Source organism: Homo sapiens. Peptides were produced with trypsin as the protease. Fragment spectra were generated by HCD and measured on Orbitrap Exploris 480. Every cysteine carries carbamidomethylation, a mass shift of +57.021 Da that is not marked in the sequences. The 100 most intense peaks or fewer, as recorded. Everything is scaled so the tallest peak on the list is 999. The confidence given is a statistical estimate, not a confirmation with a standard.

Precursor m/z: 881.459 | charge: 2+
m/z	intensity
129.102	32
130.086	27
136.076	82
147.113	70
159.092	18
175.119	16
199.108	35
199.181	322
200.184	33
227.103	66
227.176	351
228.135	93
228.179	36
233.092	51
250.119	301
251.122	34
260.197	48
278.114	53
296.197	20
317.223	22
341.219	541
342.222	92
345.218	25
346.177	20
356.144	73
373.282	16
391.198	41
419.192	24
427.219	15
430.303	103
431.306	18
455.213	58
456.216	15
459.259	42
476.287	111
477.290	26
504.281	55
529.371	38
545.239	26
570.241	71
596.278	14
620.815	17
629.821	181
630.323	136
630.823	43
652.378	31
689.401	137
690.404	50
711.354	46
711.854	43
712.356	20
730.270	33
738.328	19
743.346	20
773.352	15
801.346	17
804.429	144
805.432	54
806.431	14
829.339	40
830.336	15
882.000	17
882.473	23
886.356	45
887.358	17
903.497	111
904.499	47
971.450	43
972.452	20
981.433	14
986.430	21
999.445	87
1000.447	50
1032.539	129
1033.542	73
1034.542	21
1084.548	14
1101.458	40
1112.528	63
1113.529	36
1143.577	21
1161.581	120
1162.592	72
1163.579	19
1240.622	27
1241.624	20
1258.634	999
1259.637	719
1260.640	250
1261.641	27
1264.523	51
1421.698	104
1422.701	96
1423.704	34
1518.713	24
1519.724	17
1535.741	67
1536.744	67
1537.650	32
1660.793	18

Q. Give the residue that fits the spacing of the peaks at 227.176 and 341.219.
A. Taking the difference yields 114.043, in agreement with asparagine (N), residue mass 114.043.

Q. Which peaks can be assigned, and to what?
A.
1258.63: y11
1259.64: y11 13C
341.22: b3
227.18: b2
199.18: a2
250.12: internal NY-CO
1260.64: y11 13C2
629.82: y11++
804.43: y7
689.40: y6
630.32: y11++ 13C
1032.54: y9
1161.58: y10
476.29: a4
903.50: y8
1421.70: y12
430.30: y4
1422.70: y12 13C
228.14: internal LN
342.22: b3 13C
136.08: Y immonium
1033.54: y9 13C
356.14: internal PEE
1162.59: y10 13C
570.24: internal PEEVD
147.11: y1
1535.74: y13
1536.74: y13 13C
227.10: internal PE
455.21: internal PEEV
504.28: b4
805.43: y7 13C
278.11: internal NY
690.40: y6 13C
260.20: y2
904.50: y8 13C
711.35: y12++
711.85: y12++ 13C
630.82: y11++ 13C2
391.20: internal LNY
529.37: y5
228.18: b2 13C
199.11: internal PE-CO
1423.70: y12 13C2
251.12: internal NY-CO 13C
200.18: a2 13C
730.27: internal PEEVDC
129.10: y1-H2O
130.09: y1-NH3
1240.62: y11-H2O
1261.64: y11 13C3
477.29: a4 13C
1518.71: y13-NH3
1034.54: y9 13C2
1143.58: y10-H2O
1241.62: y11-H2O 13C
712.36: y12++ 13C2
431.31: y4 13C
620.82: y11-H2O++
1519.72: y13-NH3 13C
373.28: y3
456.22: internal PEEV 13C
806.43: y7 13C2

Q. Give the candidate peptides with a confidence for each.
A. LLNYPEEVDCVGLIK
Reliability: firm
Probably co-isolated: LISWYDNEFGYSNR/2 at m/z 882.41, with y1 175.12, y5 596.28, y6 743.35, y8 986.43, y9 1101.46, y10 1264.52